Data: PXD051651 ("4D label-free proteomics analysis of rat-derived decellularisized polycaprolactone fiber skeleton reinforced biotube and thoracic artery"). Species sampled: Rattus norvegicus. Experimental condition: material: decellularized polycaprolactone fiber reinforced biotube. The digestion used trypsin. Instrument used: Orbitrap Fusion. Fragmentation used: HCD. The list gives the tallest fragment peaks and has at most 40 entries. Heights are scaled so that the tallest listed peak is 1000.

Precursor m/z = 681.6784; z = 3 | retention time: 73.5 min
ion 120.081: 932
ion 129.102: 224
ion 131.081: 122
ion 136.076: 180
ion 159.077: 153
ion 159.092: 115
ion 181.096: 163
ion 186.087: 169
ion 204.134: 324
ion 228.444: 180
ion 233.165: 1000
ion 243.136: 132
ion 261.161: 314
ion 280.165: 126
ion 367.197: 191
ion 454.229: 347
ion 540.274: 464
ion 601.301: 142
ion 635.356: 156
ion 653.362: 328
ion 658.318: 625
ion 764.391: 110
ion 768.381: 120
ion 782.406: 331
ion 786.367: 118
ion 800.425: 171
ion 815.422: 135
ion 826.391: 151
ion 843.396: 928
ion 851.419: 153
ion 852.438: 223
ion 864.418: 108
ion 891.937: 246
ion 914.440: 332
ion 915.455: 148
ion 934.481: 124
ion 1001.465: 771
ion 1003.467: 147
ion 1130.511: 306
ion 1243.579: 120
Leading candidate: FLPTVGGQLESAGQGFSYGK (confident)
Formula: C93H139N23O29
Calculated mass: 2042.0109 Da
Mass error: +1.2 ppm
Bonds covered: 12 of 19
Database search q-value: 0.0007
Precursor neutral mass: 2042.013 Da
Peak identities: {"y2": 204.134, "y3": 367.197, "y4": 454.229, "y5": 601.301, "y6": 658.318, "y7": 786.367, "y8": 843.396, "y9": 914.440, "y10": 1001.465, "y11": 1130.511, "y12": 1243.579, "y18 2+": 891.937, "b2": 261.161, "b8": 800.425, "y1-H2O": 129.102, "b8-H2O": 782.406, "a2": 233.165, "internal SA-CO": 131.081, "internal SA": 159.077, "internal GQ": 186.087, "internal PTVGGQ": 540.274, "Imm-F": 120.081, "Imm-Y": 136.076}